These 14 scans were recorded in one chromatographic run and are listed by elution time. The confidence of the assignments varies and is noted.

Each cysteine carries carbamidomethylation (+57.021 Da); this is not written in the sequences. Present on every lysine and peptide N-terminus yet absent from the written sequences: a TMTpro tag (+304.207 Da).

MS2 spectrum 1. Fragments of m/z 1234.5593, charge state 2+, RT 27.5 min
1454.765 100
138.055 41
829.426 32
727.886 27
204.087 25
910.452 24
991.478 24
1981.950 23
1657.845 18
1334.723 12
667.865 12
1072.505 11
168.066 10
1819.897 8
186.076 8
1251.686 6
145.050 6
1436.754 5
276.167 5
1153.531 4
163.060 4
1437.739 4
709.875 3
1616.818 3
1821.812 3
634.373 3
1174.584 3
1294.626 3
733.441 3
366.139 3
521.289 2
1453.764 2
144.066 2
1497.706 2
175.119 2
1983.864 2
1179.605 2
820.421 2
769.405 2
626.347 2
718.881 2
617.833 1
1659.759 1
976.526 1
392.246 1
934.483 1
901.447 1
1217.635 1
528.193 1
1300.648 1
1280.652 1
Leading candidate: SELVN(HexNAc2Hex5)ETR
Match confidence: 0.90
Also possible: none
Matched peaks: 138.055 HexNAc fragment, 144.066 HexNAc fragment, 168.066 HexNAc-2H2O, 175.119 y1, 186.076 HexNAc-H2O, 204.087 HexNAc, 276.167 y2, 366.139 HexHexNAc, 392.246 b1, 521.289 b2, 528.193 Hex2HexNAc, 626.347 Y0(2+), 634.373 b3, 727.886 Y1(2+), 733.441 b4, 829.426 Y2(2+), 910.452 Y3(2+), 976.526 b6, 991.478 Y4(2+), 1072.505 Y5(2+), 1251.686 Y0, 1454.765 Y1, 1657.845 Y2, 1819.897 Y3, 1981.950 Y4

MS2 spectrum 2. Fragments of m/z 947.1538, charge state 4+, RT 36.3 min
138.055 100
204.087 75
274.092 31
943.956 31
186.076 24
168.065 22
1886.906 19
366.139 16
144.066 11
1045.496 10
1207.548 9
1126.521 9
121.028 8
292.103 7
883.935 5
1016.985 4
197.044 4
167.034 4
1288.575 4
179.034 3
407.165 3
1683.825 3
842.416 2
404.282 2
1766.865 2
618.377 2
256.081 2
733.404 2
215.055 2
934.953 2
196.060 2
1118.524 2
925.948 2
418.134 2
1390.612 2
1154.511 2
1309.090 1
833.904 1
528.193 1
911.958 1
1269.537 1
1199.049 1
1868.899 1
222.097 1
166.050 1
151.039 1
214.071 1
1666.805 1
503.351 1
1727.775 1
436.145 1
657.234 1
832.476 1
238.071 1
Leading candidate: VVDDVSN(HexNAc5Hex4Fuc1NeuAc1)QTSCR as its M+1 isotope
Match confidence: 0.90
Also possible: none
Matched peaks: 138.055 HexNAc fragment, 144.066 HexNAc fragment, 168.065 HexNAc-2H2O, 186.076 HexNAc-H2O, 204.087 HexNAc, 274.092 NeuAc-H2O, 292.103 NeuAc, 366.139 HexHexNAc, 404.282 b1, 503.351 b2, 528.193 Hex2HexNAc, 618.377 b3, 657.234 HexHexNAcNeuAc, 733.404 b4, 832.476 b5, 842.416 Y0(2+), 943.956 Y1(2+), 1016.985 Y1+Fuc(2+), 1045.496 Y2(2+), 1118.524 Y2+Fuc(2+), 1126.521 Y3(2+), 1207.548 Y4(2+), 1288.575 Y5(2+), 1683.825 Y0, 1886.906 Y1

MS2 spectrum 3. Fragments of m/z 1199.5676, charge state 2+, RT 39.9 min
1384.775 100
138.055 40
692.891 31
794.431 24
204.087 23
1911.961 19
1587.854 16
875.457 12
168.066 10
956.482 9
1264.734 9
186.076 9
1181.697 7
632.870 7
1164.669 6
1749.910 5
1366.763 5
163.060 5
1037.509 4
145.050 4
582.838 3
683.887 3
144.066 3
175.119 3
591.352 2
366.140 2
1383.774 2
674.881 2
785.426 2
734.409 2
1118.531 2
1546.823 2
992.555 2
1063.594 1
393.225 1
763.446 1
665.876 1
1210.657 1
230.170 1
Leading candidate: N(HexNAc2Hex5)GTLVAFR
Match confidence: 0.90
Also possible: none
Matched peaks: 138.055 HexNAc fragment, 144.066 HexNAc fragment, 168.066 HexNAc-2H2O, 175.119 y1, 186.076 HexNAc-H2O, 204.087 HexNAc, 366.140 HexHexNAc, 393.225 y3, 591.352 Y0(2+), 692.891 Y1(2+), 763.446 y7, 794.431 Y2(2+), 875.457 Y3(2+), 956.482 Y4(2+), 1037.509 Y5(2+), 1181.697 Y0, 1384.775 Y1, 1587.854 Y2, 1749.910 Y3, 1911.961 Y4

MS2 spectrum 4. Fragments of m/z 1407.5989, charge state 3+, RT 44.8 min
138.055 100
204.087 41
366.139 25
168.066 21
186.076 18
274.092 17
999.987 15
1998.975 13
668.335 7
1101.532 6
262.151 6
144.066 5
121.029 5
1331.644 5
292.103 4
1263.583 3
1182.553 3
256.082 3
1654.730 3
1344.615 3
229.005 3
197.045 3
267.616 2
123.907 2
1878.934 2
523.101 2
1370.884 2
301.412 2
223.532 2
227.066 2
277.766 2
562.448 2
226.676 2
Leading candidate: FENQTGFPPPDSR carrying about 2425 Da of N-glycan of unsettled composition
Match confidence: 0.90
Also possible: none
Matched peaks: 138.055 HexNAc fragment, 144.066 HexNAc fragment, 168.066 HexNAc-2H2O, 186.076 HexNAc-H2O, 204.087 HexNAc, 262.151 y2, 274.092 NeuAc-H2O, 292.103 NeuAc, 366.139 HexHexNAc, 668.335 y6, 999.987 Y1(2+), 1101.532 y10, 1182.553 Y3(2+), 1263.583 Y4(2+), 1344.615 y12, 1998.975 Y1

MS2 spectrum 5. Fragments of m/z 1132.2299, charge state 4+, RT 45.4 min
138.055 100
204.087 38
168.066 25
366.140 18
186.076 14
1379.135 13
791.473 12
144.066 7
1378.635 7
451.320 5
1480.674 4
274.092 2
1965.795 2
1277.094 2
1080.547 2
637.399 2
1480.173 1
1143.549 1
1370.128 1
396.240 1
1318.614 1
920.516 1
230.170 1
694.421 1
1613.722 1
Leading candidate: GNFSTEGCGCVCEPGWK with an N-glycan of about 1972 Da, composition not settled, taking the precursor as the M+1 isotope peak
Match confidence: 0.90
Also possible: none
Matched peaks: 138.055 HexNAc fragment, 144.066 HexNAc fragment, 168.066 HexNAc-2H2O, 186.076 HexNAc-H2O, 204.087 HexNAc, 366.140 HexHexNAc, 396.240 y4(2+), 451.320 y1, 637.399 y2, 694.421 y3, 791.473 y4, 920.516 y5, 1080.547 y6, 1277.094 Y0(2+), 1480.173 Y2(2+), 1480.674 Y2(2+) M+1, 1613.722 y11

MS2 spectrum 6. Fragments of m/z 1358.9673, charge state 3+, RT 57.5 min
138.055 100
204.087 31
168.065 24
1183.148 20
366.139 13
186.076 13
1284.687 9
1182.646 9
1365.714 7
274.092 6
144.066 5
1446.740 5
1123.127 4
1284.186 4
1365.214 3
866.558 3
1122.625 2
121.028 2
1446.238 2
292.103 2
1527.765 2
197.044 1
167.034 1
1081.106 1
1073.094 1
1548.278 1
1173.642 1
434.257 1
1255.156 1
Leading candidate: unknown

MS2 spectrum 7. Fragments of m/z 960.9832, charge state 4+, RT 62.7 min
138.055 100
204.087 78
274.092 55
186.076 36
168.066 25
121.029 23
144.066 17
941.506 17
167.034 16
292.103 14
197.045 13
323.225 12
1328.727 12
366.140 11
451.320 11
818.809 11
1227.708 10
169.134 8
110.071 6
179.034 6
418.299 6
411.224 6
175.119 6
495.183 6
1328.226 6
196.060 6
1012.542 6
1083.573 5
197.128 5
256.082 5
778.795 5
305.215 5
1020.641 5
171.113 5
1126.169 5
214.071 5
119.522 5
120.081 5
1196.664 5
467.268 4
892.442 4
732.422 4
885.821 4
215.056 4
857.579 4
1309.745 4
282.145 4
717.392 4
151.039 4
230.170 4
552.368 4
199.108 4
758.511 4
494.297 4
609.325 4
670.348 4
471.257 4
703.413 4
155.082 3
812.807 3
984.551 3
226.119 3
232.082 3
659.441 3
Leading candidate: none found

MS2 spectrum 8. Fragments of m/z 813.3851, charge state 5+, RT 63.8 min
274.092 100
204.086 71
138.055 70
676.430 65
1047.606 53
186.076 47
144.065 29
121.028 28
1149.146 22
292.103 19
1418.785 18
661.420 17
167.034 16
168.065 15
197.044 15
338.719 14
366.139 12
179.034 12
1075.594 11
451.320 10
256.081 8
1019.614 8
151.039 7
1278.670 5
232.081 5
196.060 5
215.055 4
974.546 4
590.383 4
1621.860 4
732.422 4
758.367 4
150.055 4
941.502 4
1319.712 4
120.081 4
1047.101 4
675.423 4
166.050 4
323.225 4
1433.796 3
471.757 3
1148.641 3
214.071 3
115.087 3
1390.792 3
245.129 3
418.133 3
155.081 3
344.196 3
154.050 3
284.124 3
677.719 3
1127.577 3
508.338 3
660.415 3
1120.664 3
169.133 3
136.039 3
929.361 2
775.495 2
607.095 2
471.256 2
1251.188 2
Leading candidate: ATLAPSETPFVPQK + O-linked sugar of composition HexNAc3Hex3NeuAc3 (+1968.683 Da) (site open)
Match confidence: 0.90
Also possible: none
Matched peaks: 120.081 F immonium, 138.055 HexNAc fragment, 144.065 HexNAc fragment, 168.065 HexNAc-2H2O, 186.076 HexNAc-H2O, 204.086 HexNAc, 245.129 PF internal, 274.092 NeuAc-H2O, 292.103 NeuAc, 338.719 y3(2+), 344.196 PFV internal, 366.139 HexHexNAc, 451.320 y1, 590.383 b3, 661.420 b4, 676.430 y3, 775.495 y4, 974.546 b7, 1019.614 y6, 1047.606 Y0(2+), 1075.594 b8, 1120.664 y7, 1149.146 Y1(2+), 1319.712 b10, 1390.792 a11, 1418.785 b11, 1433.796 y10

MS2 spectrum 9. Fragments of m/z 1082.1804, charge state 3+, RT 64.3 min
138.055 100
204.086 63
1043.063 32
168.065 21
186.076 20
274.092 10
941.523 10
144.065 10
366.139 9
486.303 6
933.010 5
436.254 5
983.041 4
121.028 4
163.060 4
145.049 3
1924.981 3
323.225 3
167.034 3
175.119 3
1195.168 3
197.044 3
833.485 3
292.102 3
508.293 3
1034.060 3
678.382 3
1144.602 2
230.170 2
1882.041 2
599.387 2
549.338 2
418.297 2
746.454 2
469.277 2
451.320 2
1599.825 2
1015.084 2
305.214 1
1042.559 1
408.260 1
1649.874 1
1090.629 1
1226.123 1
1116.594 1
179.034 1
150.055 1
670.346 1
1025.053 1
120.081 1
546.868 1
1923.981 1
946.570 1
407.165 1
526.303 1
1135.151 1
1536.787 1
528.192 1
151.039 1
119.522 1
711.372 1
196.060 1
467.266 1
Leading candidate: MIENGSLSFLPTLR plus an N-glycan near 1362 Da; its composition is open
Match confidence: 0.90
Also possible: none
Matched peaks: 120.081 F immonium, 138.055 HexNAc fragment, 144.065 HexNAc fragment, 168.065 HexNAc-2H2O, 175.119 y1, 186.076 HexNAc-H2O, 204.086 HexNAc, 305.214 cleaved tag, 366.139 HexHexNAc, 408.260 a1, 436.254 b1, 469.277 y4-17, 486.303 y4, 528.192 Hex2HexNAc, 549.338 b2, 599.387 y5, 678.382 b3, 746.454 y6, 833.485 y7, 941.523 Y0(2+), 946.570 y8, 1043.063 Y1(2+), 1090.629 y10, 1144.602 Y2(2+), 1882.041 Y0

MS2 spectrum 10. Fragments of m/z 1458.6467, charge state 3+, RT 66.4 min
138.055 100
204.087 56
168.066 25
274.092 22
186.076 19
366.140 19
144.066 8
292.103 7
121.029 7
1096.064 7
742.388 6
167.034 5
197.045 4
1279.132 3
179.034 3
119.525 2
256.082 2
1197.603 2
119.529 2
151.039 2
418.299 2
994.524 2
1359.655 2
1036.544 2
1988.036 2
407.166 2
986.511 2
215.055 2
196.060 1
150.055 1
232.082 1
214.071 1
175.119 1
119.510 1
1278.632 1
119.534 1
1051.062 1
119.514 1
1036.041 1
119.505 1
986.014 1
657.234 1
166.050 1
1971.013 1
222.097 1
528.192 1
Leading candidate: LANLTQGEDQYYLR with an N-glycan of about 2385 Da, composition not settled, taking the precursor as the M+1 isotope peak
Match confidence: 0.90
Also possible: none
Matched peaks: 138.055 HexNAc fragment, 144.066 HexNAc fragment, 168.066 HexNAc-2H2O, 175.119 y1, 186.076 HexNAc-H2O, 204.087 HexNAc, 366.140 HexHexNAc, 418.299 b1, 528.192 Hex2HexNAc, 742.388 y5, 994.524 Y0(2+), 1096.064 Y1(2+), 1197.603 Y2(2+), 1278.632 Y3(2+), 1279.132 Y3(2+) M+1, 1359.655 Y4(2+), 1988.036 Y0

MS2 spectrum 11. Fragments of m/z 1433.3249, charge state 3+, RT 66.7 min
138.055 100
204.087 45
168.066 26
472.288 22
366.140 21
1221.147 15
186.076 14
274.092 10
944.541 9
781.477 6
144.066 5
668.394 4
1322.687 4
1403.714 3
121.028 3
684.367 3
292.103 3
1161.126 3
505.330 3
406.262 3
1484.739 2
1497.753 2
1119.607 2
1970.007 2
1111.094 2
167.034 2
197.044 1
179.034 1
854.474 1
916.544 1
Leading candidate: TVYLYPNQTGLPDPLSR, glycosylated (about 2060 Da of glycan, composition uncertain)
Match confidence: 0.90
Also possible: none
Matched peaks: 138.055 HexNAc fragment, 144.066 HexNAc fragment, 168.066 HexNAc-2H2O, 186.076 HexNAc-H2O, 204.087 HexNAc, 274.092 NeuAc-H2O, 292.103 NeuAc, 366.140 HexHexNAc, 406.262 b1, 472.288 y4, 505.330 b2, 668.394 b3, 684.367 y6, 781.477 b4, 854.474 y8, 916.544 a5, 944.541 b5, 1119.607 Y0(2+), 1221.147 Y1(2+), 1322.687 Y2(2+), 1403.714 Y3(2+), 1484.739 Y4(2+)

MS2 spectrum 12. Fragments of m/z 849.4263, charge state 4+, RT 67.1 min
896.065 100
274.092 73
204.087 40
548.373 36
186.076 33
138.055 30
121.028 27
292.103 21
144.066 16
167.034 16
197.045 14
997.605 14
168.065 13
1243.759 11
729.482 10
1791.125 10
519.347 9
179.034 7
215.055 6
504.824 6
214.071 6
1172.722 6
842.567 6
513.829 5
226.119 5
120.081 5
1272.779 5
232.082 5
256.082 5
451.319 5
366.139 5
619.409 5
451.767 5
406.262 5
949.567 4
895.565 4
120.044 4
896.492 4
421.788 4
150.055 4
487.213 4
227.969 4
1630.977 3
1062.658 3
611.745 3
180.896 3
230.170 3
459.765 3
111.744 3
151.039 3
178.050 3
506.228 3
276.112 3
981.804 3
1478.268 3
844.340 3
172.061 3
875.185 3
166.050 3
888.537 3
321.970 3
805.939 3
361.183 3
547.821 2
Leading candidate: TLPILTTQAPK with O-linked sugar of composition HexNAc2Hex2NeuAc3 (+1603.551 Da) (unlocalised)
Match confidence: 0.90
Also possible: none
Matched peaks: 138.055 HexNAc fragment, 144.066 HexNAc fragment, 168.065 HexNAc-2H2O, 186.076 HexNAc-H2O, 204.087 HexNAc, 274.092 NeuAc-H2O, 292.103 NeuAc, 366.139 HexHexNAc, 406.262 b1, 451.319 y1, 519.347 b2, 548.373 y2, 619.409 y3, 729.482 b4, 842.567 b5, 896.065 Y0(2+), 949.567 y6, 997.605 Y1(2+), 1062.658 y7, 1172.722 b8, 1243.759 b9, 1272.779 y9, 1791.125 Y0

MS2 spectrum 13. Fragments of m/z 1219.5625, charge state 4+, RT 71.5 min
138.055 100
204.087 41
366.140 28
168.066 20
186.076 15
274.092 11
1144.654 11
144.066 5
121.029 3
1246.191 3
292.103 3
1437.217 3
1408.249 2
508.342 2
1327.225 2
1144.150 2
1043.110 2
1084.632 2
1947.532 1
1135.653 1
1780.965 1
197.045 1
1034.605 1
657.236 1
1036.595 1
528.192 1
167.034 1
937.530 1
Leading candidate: VANLTFVVNSLDGK with an N-glycan of about 2790 Da, composition not settled
Match confidence: 0.90
Also possible: none
Matched peaks: 138.055 HexNAc fragment, 144.066 HexNAc fragment, 168.066 HexNAc-2H2O, 186.076 HexNAc-H2O, 204.087 HexNAc, 274.092 NeuAc-H2O, 292.103 NeuAc, 366.140 HexHexNAc, 508.342 y2, 528.192 Hex2HexNAc, 657.236 HexHexNAcNeuAc, 937.530 y6, 1036.595 y7, 1043.110 Y0(2+), 1135.653 y8, 1144.654 Y1(2+), 1246.191 Y2(2+), 1327.225 Y3(2+), 1408.249 Y4(2+)

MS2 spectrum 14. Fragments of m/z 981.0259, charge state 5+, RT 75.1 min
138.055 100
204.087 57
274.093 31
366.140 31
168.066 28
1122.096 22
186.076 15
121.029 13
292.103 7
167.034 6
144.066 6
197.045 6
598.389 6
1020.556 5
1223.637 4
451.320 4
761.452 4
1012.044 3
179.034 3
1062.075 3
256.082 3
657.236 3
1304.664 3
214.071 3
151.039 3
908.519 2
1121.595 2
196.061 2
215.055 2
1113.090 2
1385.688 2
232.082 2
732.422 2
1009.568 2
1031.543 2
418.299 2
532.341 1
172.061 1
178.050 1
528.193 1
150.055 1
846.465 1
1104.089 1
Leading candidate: LNAENN(HexNAc5Hex6NeuAc3)ATFYFK
Match confidence: 0.90
Also possible: none
Matched peaks: 138.055 HexNAc fragment, 144.066 HexNAc fragment, 168.066 HexNAc-2H2O, 186.076 HexNAc-H2O, 204.087 HexNAc, 274.093 NeuAc-H2O, 292.103 NeuAc, 366.140 HexHexNAc, 418.299 b1, 451.320 y1, 528.193 Hex2HexNAc, 532.341 b2, 598.389 y2, 657.236 HexHexNAcNeuAc, 732.422 b4, 761.452 y3, 846.465 b5, 908.519 y4, 1009.568 y5, 1020.556 Y0(2+), 1031.543 b7, 1122.096 Y1(2+), 1223.637 Y2(2+), 1304.664 Y3(2+), 1385.688 Y4(2+)

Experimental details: The sample was taken from Homo sapiens. Cleaved with trypsin. Mass spectrometer: Orbitrap Ascend. Fragmentation method: HCD.